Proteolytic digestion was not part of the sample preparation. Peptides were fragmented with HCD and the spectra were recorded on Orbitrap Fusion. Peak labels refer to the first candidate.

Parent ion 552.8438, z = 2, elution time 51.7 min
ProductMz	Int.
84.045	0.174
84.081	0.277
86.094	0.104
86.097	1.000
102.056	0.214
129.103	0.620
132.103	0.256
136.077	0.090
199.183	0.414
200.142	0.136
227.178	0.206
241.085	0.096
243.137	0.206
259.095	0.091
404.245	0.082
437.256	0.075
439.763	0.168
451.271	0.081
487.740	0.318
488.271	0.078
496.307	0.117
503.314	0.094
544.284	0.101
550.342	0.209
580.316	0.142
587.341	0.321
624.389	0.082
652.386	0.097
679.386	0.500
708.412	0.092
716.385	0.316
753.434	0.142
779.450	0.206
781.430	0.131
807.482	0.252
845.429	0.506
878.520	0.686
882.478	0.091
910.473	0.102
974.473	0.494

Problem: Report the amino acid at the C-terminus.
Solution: Valine [V].

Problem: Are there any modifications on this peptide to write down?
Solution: The answer is no.

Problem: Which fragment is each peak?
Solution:
- immonium L/I, 86.10
- y7, 878.52
- y5, 679.39
- a2, 199.18
- immonium K-17, 84.08
- y6, 807.48
- immonium E, 102.06
- y4, 550.34
- internal EL, 243.14
- b2, 227.18
- immonium E-18, 84.05
- y7^2+, 439.76
- internal AK, 200.14
- y8^2+, 496.31
- immonium Y, 136.08
- y6^2+, 404.25
- y3, 437.26

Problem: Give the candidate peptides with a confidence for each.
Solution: LLAKELYRV (99%)
Likely also present: RLM[Oxidation]AVEEEL [z=2] - y1 132.10, b4 488.27, b5 587.34, b6 716.39, b7 845.43, b8 974.47